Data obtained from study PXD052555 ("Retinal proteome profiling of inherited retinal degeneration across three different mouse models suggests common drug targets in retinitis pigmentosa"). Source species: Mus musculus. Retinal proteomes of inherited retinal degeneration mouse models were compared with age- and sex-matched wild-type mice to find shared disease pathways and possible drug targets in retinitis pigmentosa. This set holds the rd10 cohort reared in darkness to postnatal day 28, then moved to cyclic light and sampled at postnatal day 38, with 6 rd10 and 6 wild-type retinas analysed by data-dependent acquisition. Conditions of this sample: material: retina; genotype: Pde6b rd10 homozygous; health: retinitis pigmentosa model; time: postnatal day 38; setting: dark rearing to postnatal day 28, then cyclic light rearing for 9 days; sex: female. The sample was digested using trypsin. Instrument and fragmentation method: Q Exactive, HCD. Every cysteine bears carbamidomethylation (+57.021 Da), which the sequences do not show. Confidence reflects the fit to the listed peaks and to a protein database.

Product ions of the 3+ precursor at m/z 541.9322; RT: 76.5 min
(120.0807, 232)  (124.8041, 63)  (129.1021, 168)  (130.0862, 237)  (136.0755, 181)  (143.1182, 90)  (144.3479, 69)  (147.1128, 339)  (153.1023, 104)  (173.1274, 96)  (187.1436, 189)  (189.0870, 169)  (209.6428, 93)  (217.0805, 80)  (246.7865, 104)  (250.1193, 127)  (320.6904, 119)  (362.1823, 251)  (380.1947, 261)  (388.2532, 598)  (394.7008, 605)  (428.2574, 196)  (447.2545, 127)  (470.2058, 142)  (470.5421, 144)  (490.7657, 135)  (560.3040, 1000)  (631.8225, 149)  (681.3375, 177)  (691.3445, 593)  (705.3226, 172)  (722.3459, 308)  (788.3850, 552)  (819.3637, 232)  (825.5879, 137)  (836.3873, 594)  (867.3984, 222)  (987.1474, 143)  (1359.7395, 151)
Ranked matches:
- ELHLNDNPMGDAGLK, very strong
PTMs: none
Molecular formula: C68H110N20O24S
Theoretical neutral mass: 1622.7723 Da
Mass error: +1.5 ppm
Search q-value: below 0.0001
From protein: Ribonuclease inhibitor (Rnh1, Q91VI7)
Position in protein: 112-126
Labelled peaks:
* 560.3040 = y_6
* 394.7008 = y_8^2
* 388.2532 = y_4
* 836.3873 = b_7
* 691.3445 = y_7
* 147.1128 = y_1
* 722.3459 = b_6
* 380.1947 = b_3
* 362.1823 = b_3-H2O
* 130.0862 = y_1-NH3
* 819.3637 = b_7-NH3
* 705.3226 = b_6-NH3
* 129.1021 = y_1-H2O